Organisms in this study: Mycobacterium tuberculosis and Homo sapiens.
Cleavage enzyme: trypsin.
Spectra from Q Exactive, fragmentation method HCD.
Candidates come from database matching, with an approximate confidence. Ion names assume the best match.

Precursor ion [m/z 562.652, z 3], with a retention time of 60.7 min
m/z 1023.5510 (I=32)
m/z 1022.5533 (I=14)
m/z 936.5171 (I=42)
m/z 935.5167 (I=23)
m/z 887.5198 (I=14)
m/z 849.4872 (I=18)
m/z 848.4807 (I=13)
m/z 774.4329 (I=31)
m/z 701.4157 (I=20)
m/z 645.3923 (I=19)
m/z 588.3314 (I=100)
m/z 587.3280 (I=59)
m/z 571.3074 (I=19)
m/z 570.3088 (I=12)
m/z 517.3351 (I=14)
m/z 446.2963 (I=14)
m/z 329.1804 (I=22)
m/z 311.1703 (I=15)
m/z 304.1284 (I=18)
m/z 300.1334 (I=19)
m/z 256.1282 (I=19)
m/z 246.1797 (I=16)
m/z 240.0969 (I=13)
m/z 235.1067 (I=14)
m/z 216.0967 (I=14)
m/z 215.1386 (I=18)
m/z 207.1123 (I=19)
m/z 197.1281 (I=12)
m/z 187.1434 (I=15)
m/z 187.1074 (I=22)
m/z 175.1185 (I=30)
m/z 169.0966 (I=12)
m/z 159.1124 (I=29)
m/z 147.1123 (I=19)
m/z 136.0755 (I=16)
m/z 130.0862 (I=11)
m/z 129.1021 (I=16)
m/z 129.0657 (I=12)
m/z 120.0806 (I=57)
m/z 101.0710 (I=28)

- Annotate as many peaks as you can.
  147.1123 (y1), 246.1797 (y2), 446.2963 (y4), 517.3351 (y5), 645.3923 (y6), 774.4329 (y7), 887.5198 (y8), 215.1386 (b2), 329.1804 (b3), 129.1021 (y1-18), 130.0862 (y1-17), 197.1281 (b2-18), 311.1703 (b3-18), 1023.5510 (b9-18), 187.1434 (a2), 101.0710 (imm. Q)

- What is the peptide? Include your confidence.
  ITNLTQQLEQASIVK
Match confidence: 99%

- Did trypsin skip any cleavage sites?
  Zero missed sites.

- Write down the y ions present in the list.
  y1, y2, y4, y5, y6, y7 and y8.

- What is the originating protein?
  Desmoplakin (DSP, P15924, Homo sapiens), residues 1612 to 1626.